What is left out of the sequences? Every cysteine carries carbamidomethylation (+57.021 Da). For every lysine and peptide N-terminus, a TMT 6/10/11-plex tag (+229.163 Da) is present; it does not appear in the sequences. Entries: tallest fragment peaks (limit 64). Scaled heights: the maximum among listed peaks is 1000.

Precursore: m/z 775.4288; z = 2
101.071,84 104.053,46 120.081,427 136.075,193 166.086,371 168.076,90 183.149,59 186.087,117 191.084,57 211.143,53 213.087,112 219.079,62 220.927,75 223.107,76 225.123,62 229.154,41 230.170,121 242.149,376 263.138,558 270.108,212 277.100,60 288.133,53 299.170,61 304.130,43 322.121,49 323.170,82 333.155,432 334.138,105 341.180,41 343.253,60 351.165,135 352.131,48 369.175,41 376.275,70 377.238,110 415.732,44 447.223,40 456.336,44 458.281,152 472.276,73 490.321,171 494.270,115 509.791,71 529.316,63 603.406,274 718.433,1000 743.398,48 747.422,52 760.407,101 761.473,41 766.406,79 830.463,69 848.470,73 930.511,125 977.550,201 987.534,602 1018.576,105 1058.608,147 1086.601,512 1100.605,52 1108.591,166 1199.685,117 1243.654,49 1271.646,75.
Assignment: FLIDPDGVIQGF
Confidence in the match: almost certain
Modifications: only the fixed ones | Theoretical neutral mass: 1548.8391 Da | Precursor mass error: +2.6 ppm | Bond coverage: 10 of 11 | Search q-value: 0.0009 | Neutral mass: 1548.843 Da | Termini: one end was not made by the enzyme
Ions assigned: 101.07 is imm(Q) | 120.08 is imm(F) | 166.09 is y1 | 186.09 is internal QG | 213.09 is internal DP | 223.11 is y2 | 230.17 is cleaved tag | 242.15 is internal IQ | 270.11 is internal PDG | 299.17 is internal IQG | 333.16 is y3-H2O | 334.14 is y3-NH3 | 351.17 is y3 | 369.18 is internal PDGV | 377.24 is b1 | 447.22 is y4-NH3 | 490.32 is b2 | 603.41 is b3 | 718.43 is b4 | 930.51 is b6 | 987.53 is b7 | 1058.61 is a8 | 1086.60 is b8 | 1199.69 is b9

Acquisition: The sample is from Oceanidesulfovibrio marinus. Experimental condition: run type: fraction series; strain: CS1; material: cells. Digested with trypsin. Setup: Q Exactive Plus, HCD.